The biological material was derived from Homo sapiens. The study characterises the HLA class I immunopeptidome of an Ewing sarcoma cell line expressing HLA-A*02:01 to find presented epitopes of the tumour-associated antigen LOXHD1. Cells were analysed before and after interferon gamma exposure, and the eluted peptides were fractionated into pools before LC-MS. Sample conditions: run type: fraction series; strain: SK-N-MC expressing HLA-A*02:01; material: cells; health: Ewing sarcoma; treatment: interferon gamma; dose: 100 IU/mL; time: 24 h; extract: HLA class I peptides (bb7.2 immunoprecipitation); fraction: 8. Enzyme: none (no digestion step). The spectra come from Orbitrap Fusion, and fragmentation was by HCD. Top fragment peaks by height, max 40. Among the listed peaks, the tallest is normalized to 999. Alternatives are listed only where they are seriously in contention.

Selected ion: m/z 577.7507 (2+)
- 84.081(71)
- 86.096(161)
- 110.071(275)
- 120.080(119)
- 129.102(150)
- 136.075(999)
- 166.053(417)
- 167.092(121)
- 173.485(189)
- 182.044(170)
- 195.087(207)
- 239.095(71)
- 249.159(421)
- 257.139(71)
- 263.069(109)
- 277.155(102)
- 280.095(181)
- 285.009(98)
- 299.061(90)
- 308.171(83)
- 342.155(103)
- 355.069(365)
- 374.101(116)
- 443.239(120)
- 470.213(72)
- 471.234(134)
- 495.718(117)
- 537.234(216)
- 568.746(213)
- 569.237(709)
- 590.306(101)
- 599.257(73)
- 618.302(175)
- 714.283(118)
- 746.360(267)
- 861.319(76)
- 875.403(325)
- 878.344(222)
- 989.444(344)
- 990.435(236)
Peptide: YLGHFQENM(ox) (prob. 99%)
Calculated monoisotopic mass: 1153.4862 Da | Mass error: +0.5 ppm | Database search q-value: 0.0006 | Protein match: Spatacsin (SPG11, Q96JI7) | Location: 800-808 | Taxon: Homo sapiens
Fragment annotation: y(1) (166.053) | y(2) (280.095) | y(7) (878.344) | b(2) (277.155) | b(4) (471.234) | b(5) (618.302) | b(6) (746.360) | b(7) (875.403) | b(8) (989.444) | y(2)-NH3 (263.069) | y(7)-NH3 (861.319) | a(2) (249.159) | a(4) (443.239) | a(5) (590.306) | prec-H2O++ (568.746) | prec-NH3++ (569.237) | internal GH-CO (167.092) | internal GH (195.087) | internal LGH (308.171) | internal GHF (342.155) | internal GHFQ (470.213) | immonium L/I (86.096) | immonium H (110.071) | immonium F (120.080) | immonium Y (136.075)